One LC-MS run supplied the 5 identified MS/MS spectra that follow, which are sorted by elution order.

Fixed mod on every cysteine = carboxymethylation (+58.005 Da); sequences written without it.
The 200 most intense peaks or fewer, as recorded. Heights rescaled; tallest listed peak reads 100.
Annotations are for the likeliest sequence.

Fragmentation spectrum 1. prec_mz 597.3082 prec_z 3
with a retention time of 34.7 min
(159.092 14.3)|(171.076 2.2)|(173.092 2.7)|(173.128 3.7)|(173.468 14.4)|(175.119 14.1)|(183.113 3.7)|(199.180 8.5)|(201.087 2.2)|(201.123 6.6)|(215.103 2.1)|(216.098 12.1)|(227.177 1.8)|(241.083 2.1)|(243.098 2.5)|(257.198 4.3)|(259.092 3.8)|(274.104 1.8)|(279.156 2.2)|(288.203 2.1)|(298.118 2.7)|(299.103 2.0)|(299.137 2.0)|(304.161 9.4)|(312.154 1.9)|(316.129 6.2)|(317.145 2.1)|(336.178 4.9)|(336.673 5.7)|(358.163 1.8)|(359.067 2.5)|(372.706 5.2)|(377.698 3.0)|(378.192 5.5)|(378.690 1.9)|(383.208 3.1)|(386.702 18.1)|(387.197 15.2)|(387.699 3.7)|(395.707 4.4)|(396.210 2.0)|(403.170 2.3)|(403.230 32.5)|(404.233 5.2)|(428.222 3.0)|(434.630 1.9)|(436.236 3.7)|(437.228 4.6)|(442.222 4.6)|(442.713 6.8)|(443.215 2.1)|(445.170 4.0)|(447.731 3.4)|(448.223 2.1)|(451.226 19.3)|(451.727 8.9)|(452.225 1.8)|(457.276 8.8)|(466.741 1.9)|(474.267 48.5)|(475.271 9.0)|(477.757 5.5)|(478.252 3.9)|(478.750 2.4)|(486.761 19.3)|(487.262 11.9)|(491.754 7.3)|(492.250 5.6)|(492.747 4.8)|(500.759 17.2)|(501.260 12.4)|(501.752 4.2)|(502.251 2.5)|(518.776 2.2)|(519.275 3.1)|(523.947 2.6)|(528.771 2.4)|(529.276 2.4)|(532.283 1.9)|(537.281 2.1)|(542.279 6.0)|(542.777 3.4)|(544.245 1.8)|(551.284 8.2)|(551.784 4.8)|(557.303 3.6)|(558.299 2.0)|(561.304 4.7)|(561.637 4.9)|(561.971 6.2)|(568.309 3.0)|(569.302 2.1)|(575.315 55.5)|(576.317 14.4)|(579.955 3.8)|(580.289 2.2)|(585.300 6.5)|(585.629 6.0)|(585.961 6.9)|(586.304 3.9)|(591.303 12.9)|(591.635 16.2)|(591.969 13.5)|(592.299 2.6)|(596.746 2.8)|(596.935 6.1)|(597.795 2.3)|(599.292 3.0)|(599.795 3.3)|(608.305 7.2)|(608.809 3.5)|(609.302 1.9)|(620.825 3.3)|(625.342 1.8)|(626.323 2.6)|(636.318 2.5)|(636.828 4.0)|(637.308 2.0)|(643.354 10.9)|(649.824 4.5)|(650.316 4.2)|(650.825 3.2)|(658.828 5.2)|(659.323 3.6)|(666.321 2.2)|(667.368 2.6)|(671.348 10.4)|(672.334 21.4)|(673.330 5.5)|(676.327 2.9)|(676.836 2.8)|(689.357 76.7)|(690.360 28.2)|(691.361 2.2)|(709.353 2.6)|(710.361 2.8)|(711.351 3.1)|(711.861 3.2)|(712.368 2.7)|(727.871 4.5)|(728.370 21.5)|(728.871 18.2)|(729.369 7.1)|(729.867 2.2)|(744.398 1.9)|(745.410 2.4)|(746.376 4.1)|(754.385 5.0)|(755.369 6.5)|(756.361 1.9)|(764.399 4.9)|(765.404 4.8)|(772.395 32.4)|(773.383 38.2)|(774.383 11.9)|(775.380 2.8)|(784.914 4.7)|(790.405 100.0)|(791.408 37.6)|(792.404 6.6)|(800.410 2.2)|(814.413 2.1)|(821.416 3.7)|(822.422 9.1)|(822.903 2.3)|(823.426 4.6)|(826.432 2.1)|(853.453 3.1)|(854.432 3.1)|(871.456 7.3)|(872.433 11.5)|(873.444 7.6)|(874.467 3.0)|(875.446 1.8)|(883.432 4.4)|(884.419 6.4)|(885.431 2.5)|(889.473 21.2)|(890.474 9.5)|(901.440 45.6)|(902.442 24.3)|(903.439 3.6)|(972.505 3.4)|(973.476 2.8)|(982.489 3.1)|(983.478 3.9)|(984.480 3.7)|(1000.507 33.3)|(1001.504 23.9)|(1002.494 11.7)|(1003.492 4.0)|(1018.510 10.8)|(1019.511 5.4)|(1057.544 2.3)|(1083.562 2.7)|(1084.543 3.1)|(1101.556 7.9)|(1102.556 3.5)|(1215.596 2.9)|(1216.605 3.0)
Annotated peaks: 175.119 (y1); 304.161 (y2); 403.230 (y3); 474.267 (y4); 575.315 (y5); 689.357 (y6); 790.405 (y7); 395.707 (y7^2+); 889.473 (y8); 1018.510 (y9); 257.198 (b2); 457.276 (b4); 643.354 (b5); 772.395 (b6); 386.702 (b6^2+); 901.440 (b7); 451.226 (b7^2+); 1000.507 (b8); 500.759 (b8^2+); 1101.556 (b9); 551.284 (b9^2+); 1215.596 (b10); 608.305 (b10^2+); 658.828 (b11^2+); 557.303 (y5-18); 279.156 (y5-18^2+); 671.348 (y6-18); 672.334 (y6-17); 336.178 (y6-18^2+); 336.673 (y6-17^2+); 773.383 (y7-17); 387.197 (y7-17^2+); 871.456 (y8-18); 436.236 (y8-18^2+); 822.903 (y14-17^2+); 625.342 (b5-18); 626.323 (b5-17); 754.385 (b6-18); 755.369 (b6-17); 377.698 (b6-18^2+); 378.192 (b6-17^2+); 883.432 (b7-18); 884.419 (b7-17); 442.222 (b7-18^2+); 442.713 (b7-17^2+); 982.489 (b8-18); 983.478 (b8-17); 491.754 (b8-18^2+); 542.279 (b9-18^2+); 599.292 (b10-18^2+); 599.795 (b10-17^2+); 649.824 (b11-18^2+); 650.316 (b11-17^2+); 744.398 (a6); 873.444 (a7); 591.303 (precursor-18^3+); 591.635 (precursor-17^3+); 173.092 (internal TA); 173.128 (internal VT-28); 183.113 (internal VT-18); 201.087 (internal AE); 201.123 (internal VT); 216.098 (internal TN); 241.083 (internal EE-18); 259.092 (internal EE); 298.118 (internal EW-18); 299.137 (internal TNT-18); 316.129 (internal EW); 317.145 (internal TNT); 358.163 (internal EEV); 445.170 (internal EWE); 159.092 (imm(W)); 378.690 (b6-17^2+ M+1); 387.699 (y7-17^2+ M+1); 396.210 (y7^2+ M+1); 404.233 (y3 M+1); 443.215 (b7-17^2+ M+1); 451.727 (b7^2+ M+1); 452.225 (b7^2+ M+2); 475.271 (y4 M+1); 501.260 (b8^2+ M+1); 542.777 (b9-18^2+ M+1); 551.784 (b9^2+ M+1); 576.317 (y5 M+1); 591.969 (precursor-17^3+ M+1); 592.299 (precursor-17^3+ M+2); 608.809 (b10^2+ M+1); 690.360 (y6 M+1); 691.361 (y6 M+2); 774.383 (y7-17 M+1); 775.380 (y7-17 M+2); 791.408 (y7 M+1); 792.404 (y7 M+2); 890.474 (y8 M+1); 902.442 (b7 M+1); 903.439 (b7 M+2); 984.480 (b8-17 M+1); 1001.504 (b8 M+1); 1019.511 (y9 M+1); 1102.556 (b9 M+1); 1216.605 (b10 M+1)
Best hit: KKAEWEEVTNTAVER, 99%

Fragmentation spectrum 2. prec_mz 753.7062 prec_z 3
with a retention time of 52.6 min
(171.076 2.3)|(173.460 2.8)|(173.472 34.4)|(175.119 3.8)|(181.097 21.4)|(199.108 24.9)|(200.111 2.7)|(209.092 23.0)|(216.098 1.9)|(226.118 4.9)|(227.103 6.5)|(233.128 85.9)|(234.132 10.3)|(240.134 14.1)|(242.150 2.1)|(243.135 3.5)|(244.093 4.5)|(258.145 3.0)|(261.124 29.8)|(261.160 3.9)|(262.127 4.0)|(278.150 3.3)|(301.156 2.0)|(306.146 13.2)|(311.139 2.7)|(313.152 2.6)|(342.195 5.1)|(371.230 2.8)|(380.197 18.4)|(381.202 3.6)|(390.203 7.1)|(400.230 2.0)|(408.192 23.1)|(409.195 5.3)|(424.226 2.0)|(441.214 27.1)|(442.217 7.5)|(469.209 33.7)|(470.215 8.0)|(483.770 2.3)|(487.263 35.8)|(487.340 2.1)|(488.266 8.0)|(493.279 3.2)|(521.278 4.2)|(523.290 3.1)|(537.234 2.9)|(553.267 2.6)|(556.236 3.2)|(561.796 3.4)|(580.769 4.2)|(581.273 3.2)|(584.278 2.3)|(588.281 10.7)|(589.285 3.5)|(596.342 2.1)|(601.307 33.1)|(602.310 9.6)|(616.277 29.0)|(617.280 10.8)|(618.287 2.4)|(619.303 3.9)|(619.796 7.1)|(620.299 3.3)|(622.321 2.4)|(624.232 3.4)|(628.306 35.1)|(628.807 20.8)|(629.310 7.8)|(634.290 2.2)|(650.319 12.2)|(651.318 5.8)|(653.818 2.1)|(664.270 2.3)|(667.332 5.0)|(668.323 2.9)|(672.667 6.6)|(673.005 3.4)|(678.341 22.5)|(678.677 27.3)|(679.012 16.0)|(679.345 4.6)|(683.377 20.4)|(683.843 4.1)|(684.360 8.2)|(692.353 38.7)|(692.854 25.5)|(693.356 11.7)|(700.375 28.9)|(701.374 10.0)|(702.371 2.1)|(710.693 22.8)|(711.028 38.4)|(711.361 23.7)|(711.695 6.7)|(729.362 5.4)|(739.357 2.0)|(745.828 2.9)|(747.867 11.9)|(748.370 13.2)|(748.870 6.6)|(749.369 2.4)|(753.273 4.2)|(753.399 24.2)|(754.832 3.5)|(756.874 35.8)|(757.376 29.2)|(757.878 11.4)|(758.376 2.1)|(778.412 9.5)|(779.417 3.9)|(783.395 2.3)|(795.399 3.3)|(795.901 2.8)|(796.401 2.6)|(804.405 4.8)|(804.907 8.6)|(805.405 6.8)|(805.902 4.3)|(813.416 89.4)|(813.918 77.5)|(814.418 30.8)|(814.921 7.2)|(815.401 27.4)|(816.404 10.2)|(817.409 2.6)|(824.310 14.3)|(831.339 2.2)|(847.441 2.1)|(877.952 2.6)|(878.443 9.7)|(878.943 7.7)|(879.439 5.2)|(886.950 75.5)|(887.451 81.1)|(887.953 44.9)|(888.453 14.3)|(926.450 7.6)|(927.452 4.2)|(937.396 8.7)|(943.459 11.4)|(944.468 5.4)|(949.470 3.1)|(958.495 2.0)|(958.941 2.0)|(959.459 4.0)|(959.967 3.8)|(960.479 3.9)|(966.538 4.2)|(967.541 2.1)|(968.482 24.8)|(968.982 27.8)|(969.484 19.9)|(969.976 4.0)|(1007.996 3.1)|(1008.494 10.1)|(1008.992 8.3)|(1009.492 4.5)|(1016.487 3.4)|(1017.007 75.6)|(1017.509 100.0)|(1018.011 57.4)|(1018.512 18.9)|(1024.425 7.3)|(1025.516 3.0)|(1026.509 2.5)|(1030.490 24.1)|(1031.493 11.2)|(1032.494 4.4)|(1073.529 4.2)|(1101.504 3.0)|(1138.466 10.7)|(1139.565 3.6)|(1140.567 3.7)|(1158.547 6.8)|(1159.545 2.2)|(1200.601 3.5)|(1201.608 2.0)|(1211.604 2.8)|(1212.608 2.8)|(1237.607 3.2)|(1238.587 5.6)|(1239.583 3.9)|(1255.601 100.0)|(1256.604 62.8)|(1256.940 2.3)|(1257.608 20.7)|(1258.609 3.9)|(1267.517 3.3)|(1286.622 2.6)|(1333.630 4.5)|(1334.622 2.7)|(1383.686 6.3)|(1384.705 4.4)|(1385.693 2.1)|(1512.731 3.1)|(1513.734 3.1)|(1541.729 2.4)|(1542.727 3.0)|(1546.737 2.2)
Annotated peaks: 175.119 (y1); 487.263 (y4); 601.307 (y5); 301.156 (y5^2+); 700.375 (y6); 815.401 (y7); 943.459 (y8); 1030.490 (y9); 1158.547 (y10); 1255.601 (y11); 628.306 (y11^2+); 1383.686 (y12); 692.353 (y12^2+); 1512.731 (y13); 756.874 (y13^2+); 813.416 (y14^2+); 886.950 (y15^2+); 968.482 (y16^2+); 1017.007 (y17^2+); 678.341 (y17^3+); 710.693 (y18^3+); 227.103 (b2); 634.290 (b5); 584.278 (y5-17); 1238.587 (y11-17); 619.303 (y11-18^2+); 619.796 (y11-17^2+); 683.843 (y12-17^2+); 747.867 (y13-18^2+); 804.405 (y14-18^2+); 804.907 (y14-17^2+); 877.952 (y15-18^2+); 878.443 (y15-17^2+); 1007.996 (y17-18^2+); 1008.494 (y17-17^2+); 209.092 (b2-18); 306.146 (b3-18); 469.209 (b4-18); 616.277 (b5-18); 729.362 (b6-18); 1211.604 (b10-18); 650.319 (b11-17^2+); 1541.729 (b13-18); 199.108 (a2); 216.098 (internal QS); 226.118 (internal PQ); 233.128 (internal PY-28); 240.134 (internal EK-18); 243.135 (internal LE); 244.093 (internal QD); 258.145 (internal EK); 261.124 (internal PY); 261.160 (internal FL); 311.139 (internal YF); 313.152 (internal PQS); 371.230 (internal LEK); 390.203 (internal FLE); 408.192 (internal PYF); 424.226 (internal YFL); 521.278 (internal PYFL); 553.267 (internal YFLE); 556.236 (internal PQSQD); 778.412 (internal PYFLEK); 200.111 (a2 M+1); 234.132 (internal PY-28 M+1); 262.127 (internal PY M+1); 409.195 (internal PYF M+1); 470.215 (b4-18 M+1); 488.266 (y4 M+1); 602.310 (y5 M+1); 617.280 (b5-18 M+1); 618.287 (b5-18 M+2); 620.299 (y11-17^2+ M+1); 628.807 (y11^2+ M+1); 629.310 (y11^2+ M+2); 678.677 (y17^3+ M+1); 679.012 (y17^3+ M+2); 679.345 (y17^3+ M+3); 692.854 (y12^2+ M+1); 693.356 (y12^2+ M+2); 701.374 (y6 M+1); 702.371 (y6 M+2); 711.028 (y18^3+ M+1); 711.361 (y18^3+ M+2); 711.695 (y18^3+ M+3); 748.370 (y13-18^2+ M+1); 748.870 (y13-18^2+ M+2); 749.369 (y13-18^2+ M+3); 757.376 (y13^2+ M+1); 757.878 (y13^2+ M+2); 758.376 (y13^2+ M+3); 779.417 (internal PYFLEK M+1); 805.405 (y14-17^2+ M+1); 805.902 (y14-17^2+ M+2); 813.918 (y14^2+ M+1); 814.418 (y14^2+ M+2); 814.921 (y14^2+ M+3); 816.404 (y7 M+1); 817.409 (y7 M+2); 878.943 (y15-17^2+ M+1); 879.439 (y15-17^2+ M+2); 887.451 (y15^2+ M+1); 887.953 (y15^2+ M+2); 888.453 (y15^2+ M+3); 944.468 (y8 M+1); 968.982 (y16^2+ M+1); 969.484 (y16^2+ M+2); 1008.992 (y17-17^2+ M+1); 1009.492 (y17-17^2+ M+2); 1017.509 (y17^2+ M+1); 1018.011 (y17^2+ M+2); 1018.512 (y17^2+ M+3); 1031.493 (y9 M+1); 1032.494 (y9 M+2); 1159.545 (y10 M+1); 1212.608 (b10-18 M+1); 1239.583 (y11-17 M+1); 1256.604 (y11 M+1); 1257.608 (y11 M+2); 1258.609 (y11 M+3); 1513.734 (y13 M+1); 1542.727 (b13-18 M+1)
Best hit: EPPYFLEKPQSQDVNPNTR, 99%

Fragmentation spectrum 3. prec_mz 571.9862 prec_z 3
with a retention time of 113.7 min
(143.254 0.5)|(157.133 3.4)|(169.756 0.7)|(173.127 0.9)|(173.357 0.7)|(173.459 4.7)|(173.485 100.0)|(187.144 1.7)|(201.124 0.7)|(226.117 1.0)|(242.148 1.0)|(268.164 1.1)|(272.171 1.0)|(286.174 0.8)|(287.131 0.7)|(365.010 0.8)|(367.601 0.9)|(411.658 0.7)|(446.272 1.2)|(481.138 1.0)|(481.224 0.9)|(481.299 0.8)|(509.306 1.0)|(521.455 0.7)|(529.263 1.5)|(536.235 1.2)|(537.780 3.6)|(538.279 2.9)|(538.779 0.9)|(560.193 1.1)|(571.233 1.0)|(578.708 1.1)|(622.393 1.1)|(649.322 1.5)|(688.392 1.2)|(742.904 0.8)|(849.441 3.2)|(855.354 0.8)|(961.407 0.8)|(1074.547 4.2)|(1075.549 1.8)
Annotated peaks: 536.235 (y4); 649.322 (y5); 849.441 (y7); 1074.547 (y9); 537.780 (y9^2+); 286.174 (b3); 529.263 (y9-17^2+); 268.164 (b3-18); 509.306 (b6-18); 622.393 (b7-18); 157.133 (a2); 538.279 (y9^2+ M+1); 538.779 (y9^2+ M+2); 1075.549 (y9 M+1)
Best hit: AITIAGIPQSIIECVK, 90%

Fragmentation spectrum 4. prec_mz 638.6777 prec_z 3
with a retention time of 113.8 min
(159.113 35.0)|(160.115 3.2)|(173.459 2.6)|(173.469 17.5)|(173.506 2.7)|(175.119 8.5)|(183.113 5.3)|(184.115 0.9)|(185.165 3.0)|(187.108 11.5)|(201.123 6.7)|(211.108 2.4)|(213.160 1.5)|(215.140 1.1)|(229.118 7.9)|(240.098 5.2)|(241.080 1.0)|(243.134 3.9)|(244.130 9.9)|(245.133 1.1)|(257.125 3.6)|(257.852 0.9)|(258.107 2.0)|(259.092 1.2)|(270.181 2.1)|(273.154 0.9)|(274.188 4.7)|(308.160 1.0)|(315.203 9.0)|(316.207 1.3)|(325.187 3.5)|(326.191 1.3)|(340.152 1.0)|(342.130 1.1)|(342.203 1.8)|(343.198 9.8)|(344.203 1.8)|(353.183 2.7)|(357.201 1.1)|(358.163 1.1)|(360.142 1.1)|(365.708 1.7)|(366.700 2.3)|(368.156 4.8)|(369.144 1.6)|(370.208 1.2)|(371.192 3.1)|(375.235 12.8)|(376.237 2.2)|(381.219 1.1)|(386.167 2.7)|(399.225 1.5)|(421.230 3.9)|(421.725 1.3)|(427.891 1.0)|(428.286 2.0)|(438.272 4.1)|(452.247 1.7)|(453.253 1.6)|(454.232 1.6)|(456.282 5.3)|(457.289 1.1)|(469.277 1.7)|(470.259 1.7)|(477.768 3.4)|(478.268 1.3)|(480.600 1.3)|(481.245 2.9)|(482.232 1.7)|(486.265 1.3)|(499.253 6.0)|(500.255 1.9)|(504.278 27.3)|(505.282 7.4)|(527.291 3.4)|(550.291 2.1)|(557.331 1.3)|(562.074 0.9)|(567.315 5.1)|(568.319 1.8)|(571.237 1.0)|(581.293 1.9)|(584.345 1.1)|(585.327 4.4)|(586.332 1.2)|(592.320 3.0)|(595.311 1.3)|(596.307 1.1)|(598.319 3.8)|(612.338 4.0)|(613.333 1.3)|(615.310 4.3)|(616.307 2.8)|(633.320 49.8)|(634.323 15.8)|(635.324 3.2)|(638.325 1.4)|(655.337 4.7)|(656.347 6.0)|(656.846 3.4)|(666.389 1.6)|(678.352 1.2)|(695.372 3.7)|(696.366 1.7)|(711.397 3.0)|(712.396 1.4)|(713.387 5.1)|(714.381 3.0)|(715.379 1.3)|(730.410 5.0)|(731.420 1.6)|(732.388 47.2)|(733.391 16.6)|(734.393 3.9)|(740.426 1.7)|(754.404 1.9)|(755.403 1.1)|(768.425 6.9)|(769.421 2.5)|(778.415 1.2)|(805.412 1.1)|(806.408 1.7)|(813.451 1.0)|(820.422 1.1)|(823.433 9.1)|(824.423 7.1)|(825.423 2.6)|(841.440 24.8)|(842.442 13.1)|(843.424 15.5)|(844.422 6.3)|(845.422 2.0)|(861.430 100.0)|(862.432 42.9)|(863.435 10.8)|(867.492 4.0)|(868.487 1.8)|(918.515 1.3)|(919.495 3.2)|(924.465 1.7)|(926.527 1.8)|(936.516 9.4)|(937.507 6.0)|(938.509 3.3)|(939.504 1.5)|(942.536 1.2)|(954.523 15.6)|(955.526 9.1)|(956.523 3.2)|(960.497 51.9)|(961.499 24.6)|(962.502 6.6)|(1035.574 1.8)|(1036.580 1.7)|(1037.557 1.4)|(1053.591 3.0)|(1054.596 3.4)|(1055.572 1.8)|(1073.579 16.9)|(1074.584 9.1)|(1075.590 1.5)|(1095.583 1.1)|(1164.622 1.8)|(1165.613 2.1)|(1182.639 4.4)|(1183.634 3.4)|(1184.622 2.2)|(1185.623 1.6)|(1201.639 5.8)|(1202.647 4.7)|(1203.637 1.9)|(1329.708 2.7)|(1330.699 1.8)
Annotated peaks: 175.119 (y1); 274.188 (y2); 375.235 (y3); 504.278 (y4); 633.320 (y5); 732.388 (y6); 366.700 (y6^2+); 861.430 (y7); 960.497 (y8); 1073.579 (y9); 1201.639 (y10); 1329.708 (y11); 187.108 (b2); 244.130 (b3); 343.198 (b4); 456.282 (b5); 585.327 (b6); 713.387 (b7); 841.440 (b8); 954.523 (b9); 1053.591 (b10); 1182.639 (b11); 486.265 (y4-18); 615.310 (y5-18); 308.160 (y5-18^2+); 714.381 (y6-18); 843.424 (y7-18); 1055.572 (y9-18); 1184.622 (y10-17); 592.320 (y10-18^2+); 656.347 (y11-18^2+); 325.187 (b4-18); 438.272 (b5-18); 567.315 (b6-18); 695.372 (b7-18); 696.366 (b7-17); 823.433 (b8-18); 824.423 (b8-17); 936.516 (b9-18); 937.507 (b9-17); 1035.574 (b10-18); 1164.622 (b11-18); 1165.613 (b11-17); 159.113 (a2); 315.203 (a4); 428.286 (a5); 557.331 (a6); 813.451 (a8); 926.527 (a9); 183.113 (internal TV-18); 185.165 (internal VL-28); 201.123 (internal TV); 211.108 (internal VE-18); 213.160 (internal VL); 215.140 (internal LE-28); 229.118 (internal VE); 240.098 (internal EQ-18); 241.080 (internal EE-18); 243.134 (internal LE); 257.125 (internal QQ); 258.107 (internal EQ); 259.092 (internal EE); 270.181 (internal GVL); 340.152 (internal EVE-18); 342.130 (internal EET-18); 342.203 (internal VLE); 353.183 (internal LEQ-18); 358.163 (internal EVE); 360.142 (internal EET); 368.156 (internal EQQ-18); 370.208 (internal QQL); 371.192 (internal LEQ); 386.167 (internal EQQ); 399.225 (internal GVLE); 469.277 (internal QQLV); 470.259 (internal VLEQ); 499.253 (internal LEQQ); 160.115 (a2 M+1); 184.115 (internal TV-18 M+1); 245.133 (b3 M+1); 316.207 (a4 M+1); 326.191 (b4-18 M+1); 344.203 (b4 M+1); 376.237 (y3 M+1); 457.289 (b5 M+1); 500.255 (internal LEQQ M+1); 505.282 (y4 M+1); 568.319 (b6-18 M+1); 586.332 (b6 M+1); 616.307 (y5-18 M+1); 634.323 (y5 M+1); 635.324 (y5 M+2); 656.846 (y11-18^2+ M+1); 715.379 (y6-18 M+1); 733.391 (y6 M+1); 734.393 (y6 M+2); 825.423 (b8-17 M+1); 842.442 (b8 M+1); 844.422 (y7-18 M+1); 845.422 (y7-18 M+2); 862.432 (y7 M+1); 863.435 (y7 M+2); 938.509 (b9-17 M+1); 955.526 (b9 M+1); 956.523 (b9 M+2); 961.499 (y8 M+1); 962.502 (y8 M+2); 1036.580 (b10-18 M+1); 1054.596 (b10 M+1); 1074.584 (y9 M+1); 1075.590 (y9 M+2); 1183.634 (b11 M+1); 1185.623 (y10-17 M+1); 1202.647 (y10 M+1)
Best hit: SVGVLEQQLVEVEETVR, 99%

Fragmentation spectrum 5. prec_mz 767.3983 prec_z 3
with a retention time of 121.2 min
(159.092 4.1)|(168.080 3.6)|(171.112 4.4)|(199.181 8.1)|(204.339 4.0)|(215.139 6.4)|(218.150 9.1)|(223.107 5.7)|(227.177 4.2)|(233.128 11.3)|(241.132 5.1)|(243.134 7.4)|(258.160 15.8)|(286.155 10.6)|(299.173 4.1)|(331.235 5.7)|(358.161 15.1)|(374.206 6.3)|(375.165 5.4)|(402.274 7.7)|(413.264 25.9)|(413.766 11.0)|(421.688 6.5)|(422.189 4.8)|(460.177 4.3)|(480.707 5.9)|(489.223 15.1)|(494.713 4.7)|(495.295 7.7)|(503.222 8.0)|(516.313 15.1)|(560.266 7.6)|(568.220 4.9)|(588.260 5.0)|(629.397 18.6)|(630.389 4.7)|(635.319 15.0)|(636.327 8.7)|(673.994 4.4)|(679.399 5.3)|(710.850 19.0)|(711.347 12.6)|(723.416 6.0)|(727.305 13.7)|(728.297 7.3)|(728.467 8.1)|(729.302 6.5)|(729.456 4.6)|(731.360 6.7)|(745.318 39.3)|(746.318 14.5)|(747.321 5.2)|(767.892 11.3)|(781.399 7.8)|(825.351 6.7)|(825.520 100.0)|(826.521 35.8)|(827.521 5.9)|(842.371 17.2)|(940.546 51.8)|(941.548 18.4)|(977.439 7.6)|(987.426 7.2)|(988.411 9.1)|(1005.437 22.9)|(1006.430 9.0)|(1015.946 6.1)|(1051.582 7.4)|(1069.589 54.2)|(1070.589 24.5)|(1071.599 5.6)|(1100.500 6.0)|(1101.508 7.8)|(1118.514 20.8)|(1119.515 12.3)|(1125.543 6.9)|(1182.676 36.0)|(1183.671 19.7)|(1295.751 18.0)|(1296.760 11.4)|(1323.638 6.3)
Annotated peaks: 218.150 (y2); 331.235 (y3); 402.274 (y4); 516.313 (y5); 629.397 (y6); 728.467 (y7); 825.520 (y8); 413.264 (y8^2+); 940.546 (y9); 1069.589 (y10); 1182.676 (y11); 1295.751 (y12); 286.155 (b2); 745.318 (b6); 842.371 (b7); 1005.437 (b8); 1118.514 (b9); 1051.582 (y10-18); 727.305 (b6-18); 728.297 (b6-17); 825.351 (b7-17); 987.426 (b8-18); 988.411 (b8-17); 1100.500 (b9-18); 258.160 (a2); 977.439 (a8); 199.181 (internal LL-28); 215.139 (internal LE-28); 227.177 (internal LL); 243.134 (internal LE); 299.173 (internal LNA); 358.161 (internal VEE); 374.206 (internal PYL); 375.165 (internal NPY); 495.295 (internal PVLNA); 731.360 (internal PYLLED); 159.092 (imm(W)); 413.766 (y8^2+ M+1); 729.302 (b6-17 M+1); 746.318 (b6 M+1); 747.321 (b6 M+2); 826.521 (y8 M+1); 827.521 (y8 M+2); 941.548 (y9 M+1); 1070.589 (y10 M+1); 1071.599 (y10 M+2); 1101.508 (b9-18 M+1); 1119.515 (b9 M+1); 1183.671 (y11 M+1); 1296.760 (y12 M+1)
Best hit: WVEESNPYLLEDPVLNAIAK, 99%

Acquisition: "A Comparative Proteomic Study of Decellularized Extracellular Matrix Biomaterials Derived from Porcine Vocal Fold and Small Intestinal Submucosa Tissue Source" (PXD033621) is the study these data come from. The sample was obtained from Sus scrofa. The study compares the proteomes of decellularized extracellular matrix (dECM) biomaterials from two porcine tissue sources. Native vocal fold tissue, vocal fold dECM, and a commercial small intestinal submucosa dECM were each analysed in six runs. Sample conditions: material: vocal fold; treatment: decellularized. Proteolytic enzyme: trypsin. Spectra from Orbitrap Fusion.